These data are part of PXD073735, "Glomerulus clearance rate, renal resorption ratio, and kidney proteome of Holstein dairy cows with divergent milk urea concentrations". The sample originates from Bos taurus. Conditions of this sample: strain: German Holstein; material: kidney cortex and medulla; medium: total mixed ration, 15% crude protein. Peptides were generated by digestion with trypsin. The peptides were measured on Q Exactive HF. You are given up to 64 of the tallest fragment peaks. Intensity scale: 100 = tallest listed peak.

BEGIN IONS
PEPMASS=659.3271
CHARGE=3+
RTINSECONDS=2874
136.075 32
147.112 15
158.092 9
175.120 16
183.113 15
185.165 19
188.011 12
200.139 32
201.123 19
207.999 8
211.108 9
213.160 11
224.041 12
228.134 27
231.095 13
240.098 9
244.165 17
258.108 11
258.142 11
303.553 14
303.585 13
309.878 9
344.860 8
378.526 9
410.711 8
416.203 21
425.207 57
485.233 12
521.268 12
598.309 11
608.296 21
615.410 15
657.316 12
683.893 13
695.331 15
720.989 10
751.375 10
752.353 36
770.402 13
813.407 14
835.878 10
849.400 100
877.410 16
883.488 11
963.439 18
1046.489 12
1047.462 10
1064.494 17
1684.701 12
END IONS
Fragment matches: y1-NH3 158.092, y1 175.120, int. TV-H2O 183.113, a2 200.139, int. TV 201.123, b2-NH3 211.108, b2 228.134, int. EQ-H2O 240.098, int. EQ 258.108, int. GTV 258.142, y9-H2O++ 416.203, y9++ 425.207, b4 485.233, y5 521.268, b5 598.309, y6 608.296, y7 695.331, y8 752.353, b8 813.407, y9 849.400, y10 963.439, y11-H2O 1046.489, y11-NH3 1047.462, y11 1064.494
Call: NLEQLGGTVTNPGSSGTTSR, 0.99
Mods: none; Precursor error: -0.6 ppm; Share of listed intensity explained: 61%; Bonds covered: 12 of 19; Precursor neutral mass: 1974.959 Da